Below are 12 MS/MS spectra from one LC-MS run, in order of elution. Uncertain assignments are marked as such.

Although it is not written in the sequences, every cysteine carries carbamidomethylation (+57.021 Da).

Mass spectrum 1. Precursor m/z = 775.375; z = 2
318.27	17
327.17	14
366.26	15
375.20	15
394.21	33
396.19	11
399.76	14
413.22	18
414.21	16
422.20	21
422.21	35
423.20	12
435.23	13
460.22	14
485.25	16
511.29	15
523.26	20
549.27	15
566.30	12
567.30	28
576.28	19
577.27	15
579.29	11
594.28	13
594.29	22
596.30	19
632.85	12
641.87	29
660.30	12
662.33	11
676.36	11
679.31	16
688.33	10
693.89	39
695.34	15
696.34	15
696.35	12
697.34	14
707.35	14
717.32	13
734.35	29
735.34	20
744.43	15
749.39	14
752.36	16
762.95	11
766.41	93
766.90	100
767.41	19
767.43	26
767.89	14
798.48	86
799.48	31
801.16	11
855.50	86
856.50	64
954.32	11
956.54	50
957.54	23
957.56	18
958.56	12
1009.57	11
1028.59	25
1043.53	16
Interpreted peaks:
798.48 → y7
399.76 → y7(2+)
855.50 → y8
956.54 → y9
693.89 → y14(2+)
422.21 → b4
523.26 → b5
594.29 → b6
695.34 → b7
752.36 → b8
1009.57 → y10-H2O
576.28 → b6-H2O
734.35 → b8-H2O
394.21 → a4
566.30 → a6
766.41 → precursor-H2O(2+)
423.20 → b4 13C
799.48 → y7 13C
957.54 → y9 13C
Top hit: YSGNTATGPPQDTIK (confidence 90%)

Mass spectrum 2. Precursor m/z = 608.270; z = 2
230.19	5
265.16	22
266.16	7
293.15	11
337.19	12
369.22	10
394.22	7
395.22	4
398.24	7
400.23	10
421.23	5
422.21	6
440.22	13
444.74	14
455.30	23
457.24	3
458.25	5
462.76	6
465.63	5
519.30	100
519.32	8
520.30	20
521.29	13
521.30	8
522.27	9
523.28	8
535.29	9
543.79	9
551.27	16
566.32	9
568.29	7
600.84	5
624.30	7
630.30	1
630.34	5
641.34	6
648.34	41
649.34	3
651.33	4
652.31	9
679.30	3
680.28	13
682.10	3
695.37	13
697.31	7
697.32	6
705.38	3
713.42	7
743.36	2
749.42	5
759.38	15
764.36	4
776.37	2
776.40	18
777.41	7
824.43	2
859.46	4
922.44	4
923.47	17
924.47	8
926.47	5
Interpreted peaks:
519.30 → y4
648.34 → y5
776.40 → y6
923.47 → y7
543.79 → y8(2+)
293.15 → b2
440.22 → b3
568.29 → b4
697.31 → b5
922.44 → b7
630.34 → y5-H2O
759.38 → y6-NH3
551.27 → b4-NH3
679.30 → b5-H2O
680.28 → b5-NH3
265.16 → a2
649.34 → y5 13C
924.47 → y7 13C
Top hit: EYFQEPQM[Oxidation]K (confidence 99%)

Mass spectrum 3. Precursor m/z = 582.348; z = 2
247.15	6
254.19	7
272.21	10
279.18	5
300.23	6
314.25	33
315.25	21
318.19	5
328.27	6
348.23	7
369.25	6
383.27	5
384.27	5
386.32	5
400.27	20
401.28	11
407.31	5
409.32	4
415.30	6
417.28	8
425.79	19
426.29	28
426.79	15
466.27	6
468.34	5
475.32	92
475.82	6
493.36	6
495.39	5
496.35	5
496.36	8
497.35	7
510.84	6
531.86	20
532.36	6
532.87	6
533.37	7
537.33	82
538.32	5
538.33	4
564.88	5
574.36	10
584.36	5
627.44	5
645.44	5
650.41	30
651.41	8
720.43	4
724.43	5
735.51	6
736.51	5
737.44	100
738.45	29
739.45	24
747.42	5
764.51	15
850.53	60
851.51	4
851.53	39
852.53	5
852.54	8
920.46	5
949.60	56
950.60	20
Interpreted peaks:
272.21 → y2
400.27 → y3
537.33 → y4
650.41 → y5
737.44 → y6
369.25 → y6(2+)
850.53 → y7
425.79 → y7(2+)
949.60 → y8
475.32 → y8(2+)
531.86 → y9(2+)
314.25 → b3
627.44 → b6
764.51 → b7
254.19 → y2-H2O
383.27 → y3-NH3
720.43 → y6-NH3
409.32 → b4-H2O
496.36 → b5-H2O
538.32 → y4 13C
651.41 → y5 13C
738.45 → y6 13C
851.51 → y7 13C
950.60 → y8 13C
Top hit: TLVLSIHQPR (confidence 99%)

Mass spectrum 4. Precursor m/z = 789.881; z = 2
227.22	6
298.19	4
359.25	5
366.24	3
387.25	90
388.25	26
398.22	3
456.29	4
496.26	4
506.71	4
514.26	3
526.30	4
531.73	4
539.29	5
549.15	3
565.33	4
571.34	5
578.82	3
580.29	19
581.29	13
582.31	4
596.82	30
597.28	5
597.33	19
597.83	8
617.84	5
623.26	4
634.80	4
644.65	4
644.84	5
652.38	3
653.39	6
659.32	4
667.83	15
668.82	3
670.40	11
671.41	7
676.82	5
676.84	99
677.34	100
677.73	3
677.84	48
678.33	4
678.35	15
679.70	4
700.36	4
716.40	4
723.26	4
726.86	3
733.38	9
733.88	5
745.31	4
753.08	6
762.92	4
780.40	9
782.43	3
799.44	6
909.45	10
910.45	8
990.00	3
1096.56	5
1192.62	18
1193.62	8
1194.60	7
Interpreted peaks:
580.29 → y5
780.40 → y7
909.45 → y8
1192.62 → y11
596.82 → y11(2+)
676.84 → y12(2+)
733.38 → y13(2+)
227.22 → b2
387.25 → b3
571.34 → b5
670.40 → b6
799.44 → b7
667.83 → y12-H2O(2+)
652.38 → b6-H2O
359.25 → a3
456.29 → a4
388.25 → b3 13C
1193.62 → y11 13C
Top hit: IICPSVESISNGM[Oxidation]R (confidence 99%)

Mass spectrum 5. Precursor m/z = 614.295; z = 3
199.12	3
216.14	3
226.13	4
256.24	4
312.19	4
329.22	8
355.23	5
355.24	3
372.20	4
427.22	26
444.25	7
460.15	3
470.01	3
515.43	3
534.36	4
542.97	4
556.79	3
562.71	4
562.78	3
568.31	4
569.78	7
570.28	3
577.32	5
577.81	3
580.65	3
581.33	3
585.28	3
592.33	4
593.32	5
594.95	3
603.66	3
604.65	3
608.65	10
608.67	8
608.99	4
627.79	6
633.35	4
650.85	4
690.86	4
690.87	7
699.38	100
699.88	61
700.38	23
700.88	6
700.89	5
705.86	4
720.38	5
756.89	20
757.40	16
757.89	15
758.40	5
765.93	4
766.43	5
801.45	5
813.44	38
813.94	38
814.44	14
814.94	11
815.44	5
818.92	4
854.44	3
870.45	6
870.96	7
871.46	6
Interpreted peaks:
633.35 → y5
720.38 → y6
699.38 → y11(2+)
756.89 → y12(2+)
813.44 → y13(2+)
216.14 → b2
329.22 → b3
444.25 → b4
427.22 → b4-NH3
608.65 → precursor-H2O(3+)
Top hit: TNLDPFNRYSEDELK (confidence 99%)

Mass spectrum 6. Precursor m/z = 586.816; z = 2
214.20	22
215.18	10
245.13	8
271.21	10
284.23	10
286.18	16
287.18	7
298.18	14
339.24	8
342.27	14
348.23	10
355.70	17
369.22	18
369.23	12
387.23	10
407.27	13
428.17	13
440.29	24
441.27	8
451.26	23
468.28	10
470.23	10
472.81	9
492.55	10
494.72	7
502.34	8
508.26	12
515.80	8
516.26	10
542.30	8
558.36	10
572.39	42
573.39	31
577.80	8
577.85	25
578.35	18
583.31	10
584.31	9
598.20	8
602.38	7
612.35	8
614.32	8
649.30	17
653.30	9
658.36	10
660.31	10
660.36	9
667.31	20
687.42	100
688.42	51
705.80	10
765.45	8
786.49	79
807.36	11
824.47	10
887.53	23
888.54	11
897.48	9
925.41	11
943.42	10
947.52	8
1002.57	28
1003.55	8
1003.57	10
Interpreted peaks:
572.39 → y5
687.42 → y6
786.49 → y7
887.53 → y8
1002.57 → y9
558.36 → y10(2+)
286.18 → b3
387.23 → b4
658.36 → b7
271.21 → y2-NH3
369.22 → b4-H2O
468.28 → b5-H2O
583.31 → b6-H2O
577.85 → precursor-H2O(2+)
688.42 → y6 13C
888.54 → y8 13C
1003.55 → y9 13C
Top hit: GIDTVDGNLLR (confidence 99%)

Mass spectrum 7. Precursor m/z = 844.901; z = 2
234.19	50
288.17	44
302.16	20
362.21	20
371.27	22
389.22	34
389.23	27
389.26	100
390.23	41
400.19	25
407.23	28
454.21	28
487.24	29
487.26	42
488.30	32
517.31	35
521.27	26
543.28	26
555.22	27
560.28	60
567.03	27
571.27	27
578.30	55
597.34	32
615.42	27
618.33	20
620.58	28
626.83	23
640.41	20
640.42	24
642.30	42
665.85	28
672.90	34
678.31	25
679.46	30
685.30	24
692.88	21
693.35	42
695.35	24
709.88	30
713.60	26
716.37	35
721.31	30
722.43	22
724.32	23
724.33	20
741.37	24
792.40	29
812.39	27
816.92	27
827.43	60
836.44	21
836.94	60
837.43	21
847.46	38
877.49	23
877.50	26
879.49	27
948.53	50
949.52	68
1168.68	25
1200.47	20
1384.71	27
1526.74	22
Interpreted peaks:
389.26 → y5
615.42 → y7
877.50 → y9
948.53 → y10
1168.68 → y12
642.30 → y13(2+)
407.23 → b4
521.27 → b5
578.30 → b6
741.37 → b7
812.39 → b8
371.27 → y5-H2O
597.34 → y7-H2O
288.17 → b3-H2O
560.28 → b6-H2O
724.32 → b7-NH3
Top hit: FSATNGYAM[Oxidation]DLIGGGAK (confidence 90%)

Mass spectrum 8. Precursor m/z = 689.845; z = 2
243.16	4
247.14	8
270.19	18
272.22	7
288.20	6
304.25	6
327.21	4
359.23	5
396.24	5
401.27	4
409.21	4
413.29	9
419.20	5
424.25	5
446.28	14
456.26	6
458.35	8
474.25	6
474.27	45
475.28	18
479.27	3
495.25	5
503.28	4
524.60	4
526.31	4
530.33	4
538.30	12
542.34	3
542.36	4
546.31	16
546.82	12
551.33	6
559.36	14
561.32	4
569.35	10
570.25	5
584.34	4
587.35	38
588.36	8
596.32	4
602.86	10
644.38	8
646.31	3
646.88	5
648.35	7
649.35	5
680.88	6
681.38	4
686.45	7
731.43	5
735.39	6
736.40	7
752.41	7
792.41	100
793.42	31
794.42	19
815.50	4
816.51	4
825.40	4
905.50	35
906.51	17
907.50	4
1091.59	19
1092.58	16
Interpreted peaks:
561.32 → y5
648.35 → y6
735.39 → y7
792.41 → y8
905.50 → y9
1091.59 → y10
546.31 → y10(2+)
602.86 → y11(2+)
288.20 → b3
474.27 → b4
587.35 → b5
644.38 → b6
731.43 → b7
270.19 → b3-H2O
456.26 → b4-H2O
569.35 → b5-H2O
446.28 → a4
559.36 → a5
680.88 → precursor-H2O(2+)
475.28 → b4 13C
570.25 → b5-H2O 13C
588.36 → b5 13C
793.42 → y8 13C
906.51 → y9 13C
1092.58 → y10 13C
Top hit: SSIWLGSSGEIDK (confidence 99%)

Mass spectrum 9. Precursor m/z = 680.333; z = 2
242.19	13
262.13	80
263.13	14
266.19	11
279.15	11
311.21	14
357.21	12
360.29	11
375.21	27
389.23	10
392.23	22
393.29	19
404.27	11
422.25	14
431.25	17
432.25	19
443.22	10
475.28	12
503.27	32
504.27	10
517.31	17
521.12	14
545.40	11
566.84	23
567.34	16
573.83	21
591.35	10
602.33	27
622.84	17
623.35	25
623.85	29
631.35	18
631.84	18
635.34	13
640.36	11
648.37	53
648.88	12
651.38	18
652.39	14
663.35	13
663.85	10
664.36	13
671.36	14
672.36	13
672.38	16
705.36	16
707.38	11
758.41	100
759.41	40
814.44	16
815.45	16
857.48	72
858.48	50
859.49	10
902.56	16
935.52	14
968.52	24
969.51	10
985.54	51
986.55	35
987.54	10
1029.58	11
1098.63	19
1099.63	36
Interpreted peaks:
393.29 → y3
758.41 → y6
857.48 → y7
985.54 → y8
1098.63 → y9
623.35 → y10(2+)
262.13 → b2
375.21 → b3
503.27 → b4
602.33 → b5
968.52 → y8-NH3
357.21 → b3-H2O
672.38 → b6-NH3
475.28 → a4
504.27 → b4 13C
759.41 → y6 13C
858.48 → y7 13C
969.51 → y8-NH3 13C
986.55 → y8 13C
Top hit: NM[Oxidation]IQVSYDVFK (confidence 99%)

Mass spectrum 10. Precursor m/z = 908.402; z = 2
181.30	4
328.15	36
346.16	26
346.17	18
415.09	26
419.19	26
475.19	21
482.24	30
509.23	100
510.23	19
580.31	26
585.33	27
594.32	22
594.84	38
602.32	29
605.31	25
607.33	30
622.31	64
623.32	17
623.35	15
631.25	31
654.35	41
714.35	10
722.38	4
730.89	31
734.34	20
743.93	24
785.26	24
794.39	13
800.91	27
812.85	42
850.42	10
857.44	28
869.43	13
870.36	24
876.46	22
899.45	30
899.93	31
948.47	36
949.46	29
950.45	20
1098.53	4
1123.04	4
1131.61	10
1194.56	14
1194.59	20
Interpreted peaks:
948.47 → y7
1194.59 → y9
654.35 → y10(2+)
346.16 → b3
509.23 → b4
622.31 → b5
328.15 → b3-H2O
850.42 → b7-H2O
594.32 → a5
899.45 → precursor-H2O(2+)
510.23 → b4 13C
623.32 → b5 13C
Top hit: DTEYIVM[Oxidation]PFNNDWR (confidence 90%)

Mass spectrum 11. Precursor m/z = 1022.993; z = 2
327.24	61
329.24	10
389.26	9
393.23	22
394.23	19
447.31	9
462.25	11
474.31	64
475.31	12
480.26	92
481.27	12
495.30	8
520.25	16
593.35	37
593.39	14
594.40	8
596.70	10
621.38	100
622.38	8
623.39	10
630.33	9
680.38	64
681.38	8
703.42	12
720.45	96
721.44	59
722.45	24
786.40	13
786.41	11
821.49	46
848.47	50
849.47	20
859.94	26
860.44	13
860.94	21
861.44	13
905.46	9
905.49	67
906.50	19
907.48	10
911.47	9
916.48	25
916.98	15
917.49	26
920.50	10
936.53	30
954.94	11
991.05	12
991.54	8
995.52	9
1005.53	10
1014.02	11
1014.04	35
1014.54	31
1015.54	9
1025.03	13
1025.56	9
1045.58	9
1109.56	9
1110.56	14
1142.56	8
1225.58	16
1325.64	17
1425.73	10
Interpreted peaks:
393.23 → y3
480.26 → y4
593.35 → y5
680.38 → y6
848.47 → y8
905.49 → y9
1109.56 → y11
1325.64 → y13
786.40 → y15(2+)
859.94 → y16(2+)
916.48 → y17(2+)
327.24 → b3
474.31 → b4
621.38 → b5
720.45 → b6
821.49 → b7
936.53 → b8
462.25 → y4-H2O
703.42 → b6-NH3
1014.04 → precursor-H2O(2+)
475.31 → b4 13C
481.27 → y4 13C
622.38 → b5 13C
681.38 → y6 13C
721.44 → b6 13C
849.47 → y8 13C
906.50 → y9 13C
Top hit: NVIFFVTDGM[Oxidation]GPASLSM[Oxidation]AR (confidence 99%)

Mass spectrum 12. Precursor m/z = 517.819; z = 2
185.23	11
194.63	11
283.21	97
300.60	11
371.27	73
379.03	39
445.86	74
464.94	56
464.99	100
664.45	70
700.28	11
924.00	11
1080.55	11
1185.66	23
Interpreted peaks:
664.45 → y5
371.27 → b3
Top hit: EIKTIKFR (confidence 60%); or something unlisted (confidence 40%)

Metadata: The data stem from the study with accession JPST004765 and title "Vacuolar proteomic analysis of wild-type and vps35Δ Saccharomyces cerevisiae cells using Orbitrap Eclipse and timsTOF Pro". The biological material was derived from Saccharomyces cerevisiae. Sample details: strain: BY4741; material: isolated vacuoles; genotype: wild type; time: stationary phase. Enzyme used for proteolysis: trypsin. The fragment scans are low resolution (about ±0.5 m/z).